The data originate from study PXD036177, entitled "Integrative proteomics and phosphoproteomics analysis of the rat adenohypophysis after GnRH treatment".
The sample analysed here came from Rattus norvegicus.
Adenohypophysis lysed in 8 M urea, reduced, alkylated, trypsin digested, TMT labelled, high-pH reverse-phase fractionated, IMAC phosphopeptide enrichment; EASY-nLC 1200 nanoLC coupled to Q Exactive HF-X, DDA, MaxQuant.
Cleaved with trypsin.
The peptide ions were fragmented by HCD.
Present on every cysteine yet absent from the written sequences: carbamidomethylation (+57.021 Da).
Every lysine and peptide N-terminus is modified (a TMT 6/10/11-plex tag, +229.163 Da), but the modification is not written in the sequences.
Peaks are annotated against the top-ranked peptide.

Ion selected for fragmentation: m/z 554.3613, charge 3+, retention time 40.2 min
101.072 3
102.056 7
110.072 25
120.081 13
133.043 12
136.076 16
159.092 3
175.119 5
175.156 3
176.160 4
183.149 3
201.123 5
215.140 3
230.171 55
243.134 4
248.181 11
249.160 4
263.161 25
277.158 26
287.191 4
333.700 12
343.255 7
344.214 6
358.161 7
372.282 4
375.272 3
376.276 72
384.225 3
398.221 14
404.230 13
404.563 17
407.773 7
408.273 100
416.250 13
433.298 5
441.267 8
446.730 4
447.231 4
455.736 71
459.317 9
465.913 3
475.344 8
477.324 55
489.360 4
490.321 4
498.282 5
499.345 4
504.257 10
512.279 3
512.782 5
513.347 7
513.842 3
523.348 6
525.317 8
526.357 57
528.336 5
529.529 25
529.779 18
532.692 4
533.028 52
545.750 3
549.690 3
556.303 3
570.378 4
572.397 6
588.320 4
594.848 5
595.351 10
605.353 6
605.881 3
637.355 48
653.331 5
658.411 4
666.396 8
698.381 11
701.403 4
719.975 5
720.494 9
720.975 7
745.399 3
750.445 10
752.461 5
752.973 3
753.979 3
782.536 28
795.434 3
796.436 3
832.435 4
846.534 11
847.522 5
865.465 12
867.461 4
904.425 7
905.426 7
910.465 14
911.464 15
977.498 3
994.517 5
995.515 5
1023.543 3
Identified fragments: 376.276 -> y1, 846.534 -> y5, 343.255 -> b1, 408.273 -> b3(2+), 513.347 -> b5(2+), 459.317 -> y2-64, 572.397 -> y3-64, 782.536 -> y5-64, 533.028 -> parent-64(3+), 230.171 -> intact tag
Plausible peptides:
* LKDPLLM[Oxidation]K (prob. 80%)
* something unlisted (prob. 20%)